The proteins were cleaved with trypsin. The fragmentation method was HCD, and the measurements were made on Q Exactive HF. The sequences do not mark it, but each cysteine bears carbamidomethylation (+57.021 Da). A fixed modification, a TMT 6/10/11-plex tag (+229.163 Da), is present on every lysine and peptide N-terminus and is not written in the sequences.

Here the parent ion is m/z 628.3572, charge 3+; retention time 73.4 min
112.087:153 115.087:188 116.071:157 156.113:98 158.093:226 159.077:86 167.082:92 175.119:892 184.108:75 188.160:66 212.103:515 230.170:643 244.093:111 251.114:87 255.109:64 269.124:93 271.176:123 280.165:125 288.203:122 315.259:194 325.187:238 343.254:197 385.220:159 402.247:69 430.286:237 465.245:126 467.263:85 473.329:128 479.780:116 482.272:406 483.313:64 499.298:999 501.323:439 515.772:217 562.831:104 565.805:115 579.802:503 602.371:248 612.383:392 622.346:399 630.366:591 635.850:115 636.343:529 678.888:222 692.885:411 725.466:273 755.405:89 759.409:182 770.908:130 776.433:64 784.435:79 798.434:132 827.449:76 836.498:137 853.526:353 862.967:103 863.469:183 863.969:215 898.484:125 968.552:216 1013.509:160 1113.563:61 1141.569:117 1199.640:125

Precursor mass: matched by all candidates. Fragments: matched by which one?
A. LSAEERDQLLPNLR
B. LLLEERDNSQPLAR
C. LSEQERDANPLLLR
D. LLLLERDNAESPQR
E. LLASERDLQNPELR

Choice A (LSAEERDQLLPNLR).

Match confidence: almost certain, 99%
Peak identities:
112.09: immonium R-NH3
158.09: y1-NH3
159.08: int(SA)
175.12: y1
184.11: int(PN-CO)
212.10: int(PN)
230.17: cleaved tag
244.09: int(DQ)
271.18: y2-NH3
288.20: y2
315.26: a1
325.19: int(LPN)
343.25: b1
385.22: y3-NH3
402.25: y3
430.29: b2
473.33: a3
482.27: y4-NH3
483.31: b3-H2O
499.30: y4
501.32: b3
515.77: b7(2+)
562.83: y9(2+)
579.80: b8(2+)
602.37: a4
612.38: y5
630.37: b4
636.34: b9(2+)
692.89: b10(2+)
725.47: y6
759.41: b5
770.91: y13(2+)
798.43: b12(2+)
836.50: y7-NH3
853.53: y7
898.48: b6-NH3
968.55: y8
1013.51: b7-NH3
1141.57: b8-NH3